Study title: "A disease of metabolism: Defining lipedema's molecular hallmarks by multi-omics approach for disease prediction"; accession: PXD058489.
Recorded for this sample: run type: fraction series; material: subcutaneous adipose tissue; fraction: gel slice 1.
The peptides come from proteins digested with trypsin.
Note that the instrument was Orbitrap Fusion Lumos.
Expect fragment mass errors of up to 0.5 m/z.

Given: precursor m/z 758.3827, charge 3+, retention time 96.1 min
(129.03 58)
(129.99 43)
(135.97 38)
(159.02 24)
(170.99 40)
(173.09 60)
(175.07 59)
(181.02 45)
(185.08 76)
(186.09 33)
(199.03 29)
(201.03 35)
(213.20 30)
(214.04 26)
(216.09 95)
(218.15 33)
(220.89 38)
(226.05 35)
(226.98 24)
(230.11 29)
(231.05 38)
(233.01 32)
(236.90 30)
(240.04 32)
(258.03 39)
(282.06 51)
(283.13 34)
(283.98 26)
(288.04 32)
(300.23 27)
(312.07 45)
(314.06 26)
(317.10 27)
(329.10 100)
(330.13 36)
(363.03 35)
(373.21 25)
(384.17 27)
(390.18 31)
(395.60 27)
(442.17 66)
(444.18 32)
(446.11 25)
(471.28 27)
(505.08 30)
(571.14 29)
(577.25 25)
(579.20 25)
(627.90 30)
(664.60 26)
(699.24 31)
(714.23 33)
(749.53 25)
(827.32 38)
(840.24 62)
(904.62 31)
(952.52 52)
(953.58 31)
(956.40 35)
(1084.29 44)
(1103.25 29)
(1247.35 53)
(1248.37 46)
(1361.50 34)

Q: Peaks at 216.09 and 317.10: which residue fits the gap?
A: Delta = 101.01; match: threonine (T) (residue mass 101.05).

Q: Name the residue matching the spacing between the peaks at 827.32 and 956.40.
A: A difference of 129.08 is observed; it matches glutamate (E), residue mass 129.04.

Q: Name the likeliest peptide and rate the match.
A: SQTFNVVHLYQEQQELPGR 99%

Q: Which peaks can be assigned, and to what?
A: [(135.97, "Y immonium"), (159.02, "b3^2"), (175.07, "y1"), (199.03, "b2-NH3"), (216.09, "b2"), (317.10, "b3"), (329.10, "y3"), (442.17, "y4"), (446.11, "b4-H2O"), (571.14, "y5"), (699.24, "y6"), (749.53, "y12^2"), (827.32, "y7"), (956.40, "y8")]

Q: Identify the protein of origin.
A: Butyrophilin-like protein 9 (BTNL9, Q6UXG8), residues 77 to 95.

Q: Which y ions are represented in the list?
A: y1, y3, y4, y5, y6, y7, y8 and y12.

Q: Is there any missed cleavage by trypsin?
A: No missed cleavages.